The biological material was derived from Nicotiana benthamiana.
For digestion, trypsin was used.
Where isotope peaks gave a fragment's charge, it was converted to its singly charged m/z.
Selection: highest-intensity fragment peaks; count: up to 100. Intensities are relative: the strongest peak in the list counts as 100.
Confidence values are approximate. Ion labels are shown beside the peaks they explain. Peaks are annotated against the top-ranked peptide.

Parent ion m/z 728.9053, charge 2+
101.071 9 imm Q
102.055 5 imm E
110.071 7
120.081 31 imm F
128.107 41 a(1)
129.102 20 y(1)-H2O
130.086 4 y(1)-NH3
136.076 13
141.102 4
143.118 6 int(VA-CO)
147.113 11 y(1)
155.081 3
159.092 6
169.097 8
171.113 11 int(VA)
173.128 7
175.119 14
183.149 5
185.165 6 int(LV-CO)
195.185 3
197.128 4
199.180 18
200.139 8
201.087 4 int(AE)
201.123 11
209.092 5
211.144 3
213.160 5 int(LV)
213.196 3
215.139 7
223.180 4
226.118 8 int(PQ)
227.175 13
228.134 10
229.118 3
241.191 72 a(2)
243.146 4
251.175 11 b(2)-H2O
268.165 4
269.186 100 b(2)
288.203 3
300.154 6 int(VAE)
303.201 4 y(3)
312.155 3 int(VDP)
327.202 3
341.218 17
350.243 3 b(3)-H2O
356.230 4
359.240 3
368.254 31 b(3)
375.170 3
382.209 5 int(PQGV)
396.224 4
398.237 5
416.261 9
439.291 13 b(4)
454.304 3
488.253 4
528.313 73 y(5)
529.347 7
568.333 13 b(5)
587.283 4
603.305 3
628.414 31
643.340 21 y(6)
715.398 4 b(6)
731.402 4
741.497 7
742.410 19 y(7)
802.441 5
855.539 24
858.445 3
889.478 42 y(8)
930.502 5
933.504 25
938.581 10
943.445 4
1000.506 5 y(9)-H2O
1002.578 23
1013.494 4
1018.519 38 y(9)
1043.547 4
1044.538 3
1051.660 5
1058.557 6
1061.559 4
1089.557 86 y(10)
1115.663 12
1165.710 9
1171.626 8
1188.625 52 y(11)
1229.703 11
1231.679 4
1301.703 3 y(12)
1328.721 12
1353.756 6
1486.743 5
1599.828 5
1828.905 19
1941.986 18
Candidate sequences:
1. (ac)-LLVAEFVDPQGVK - more likely than not